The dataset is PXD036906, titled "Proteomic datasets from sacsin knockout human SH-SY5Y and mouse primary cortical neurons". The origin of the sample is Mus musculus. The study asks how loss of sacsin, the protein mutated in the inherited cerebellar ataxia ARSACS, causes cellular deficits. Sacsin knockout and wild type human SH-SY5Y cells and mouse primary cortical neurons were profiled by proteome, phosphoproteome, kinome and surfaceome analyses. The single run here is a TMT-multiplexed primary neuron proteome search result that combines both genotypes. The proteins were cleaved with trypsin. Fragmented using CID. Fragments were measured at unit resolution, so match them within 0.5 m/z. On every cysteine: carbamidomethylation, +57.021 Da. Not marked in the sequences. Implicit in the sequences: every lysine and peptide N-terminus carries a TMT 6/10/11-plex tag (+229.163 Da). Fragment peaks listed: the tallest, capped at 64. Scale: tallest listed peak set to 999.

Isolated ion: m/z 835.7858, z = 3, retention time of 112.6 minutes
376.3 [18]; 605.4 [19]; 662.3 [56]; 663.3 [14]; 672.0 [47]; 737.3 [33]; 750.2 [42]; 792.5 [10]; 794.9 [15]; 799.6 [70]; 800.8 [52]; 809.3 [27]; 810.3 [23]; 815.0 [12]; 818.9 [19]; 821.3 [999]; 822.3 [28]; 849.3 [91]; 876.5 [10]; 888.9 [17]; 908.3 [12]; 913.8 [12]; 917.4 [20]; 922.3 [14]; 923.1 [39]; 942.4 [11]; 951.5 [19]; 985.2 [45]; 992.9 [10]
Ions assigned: 662.3 -> y4, 809.3 -> y5 +F, 672.0 -> b10++, 750.2 -> b12++ +GV, 799.6 -> b13++ +V, 849.3 -> b14++ +V, 737.3 -> y12-H2O++, 663.3 -> y4 isotope
Suggested sequence: MSLNLEPDNVGVVVFGNDK (very likely, 90%)
Mods: only the fixed ones; Elemental formula: C105[13C]8H183N25[15N]2O34S; Calculated mass: 2504.3351 Da; Mass error: +0.2 ppm; Intensity explained: 21%; Cleavages seen: 5 of 18; Protein: ATP synthase F(1) complex subunit alpha, mitochondrial (Atp5f1a, Q03265); Species: Mus musculus; Termini: one end was not made by the enzyme; Order not shown by the fragments: M1-V10, G11-V12, G16-K19